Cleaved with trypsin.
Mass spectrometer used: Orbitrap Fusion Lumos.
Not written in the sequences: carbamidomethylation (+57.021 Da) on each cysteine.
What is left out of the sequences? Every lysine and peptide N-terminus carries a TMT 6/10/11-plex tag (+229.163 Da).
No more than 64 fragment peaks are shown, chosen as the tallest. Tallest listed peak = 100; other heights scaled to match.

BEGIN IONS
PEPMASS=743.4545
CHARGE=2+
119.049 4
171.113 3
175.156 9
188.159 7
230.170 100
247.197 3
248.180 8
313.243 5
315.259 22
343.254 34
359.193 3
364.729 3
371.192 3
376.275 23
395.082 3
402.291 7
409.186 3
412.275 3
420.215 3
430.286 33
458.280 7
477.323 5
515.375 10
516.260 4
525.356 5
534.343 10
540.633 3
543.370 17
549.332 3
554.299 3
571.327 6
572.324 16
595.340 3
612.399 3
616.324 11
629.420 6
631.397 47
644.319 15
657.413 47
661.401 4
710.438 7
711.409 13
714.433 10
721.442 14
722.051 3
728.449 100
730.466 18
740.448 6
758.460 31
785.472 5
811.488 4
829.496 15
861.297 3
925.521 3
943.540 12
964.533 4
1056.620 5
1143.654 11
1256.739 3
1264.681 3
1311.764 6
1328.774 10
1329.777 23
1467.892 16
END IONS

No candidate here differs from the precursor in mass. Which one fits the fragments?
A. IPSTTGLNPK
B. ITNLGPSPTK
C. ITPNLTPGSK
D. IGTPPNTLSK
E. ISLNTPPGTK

Answer: E

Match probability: 99%
Assigned peaks: tag ion 230.170, a1 315.259, b1 343.254, y5 2+ 364.729, y1 376.275, a2 402.291, b2-H2O 412.275, b2 430.286, y2 477.323, a3 515.375, b3-H2O 525.356, y3 534.343, b3 543.370, a4 629.420, y4 631.397, b4 657.413, y5-H2O 710.438, y5 728.449, a5 730.466, b5-H2O 740.448, b5 758.460, y6-H2O 811.488, y6 829.496, y7-H2O 925.521, y7 943.540, y8 1056.620, y9 1143.654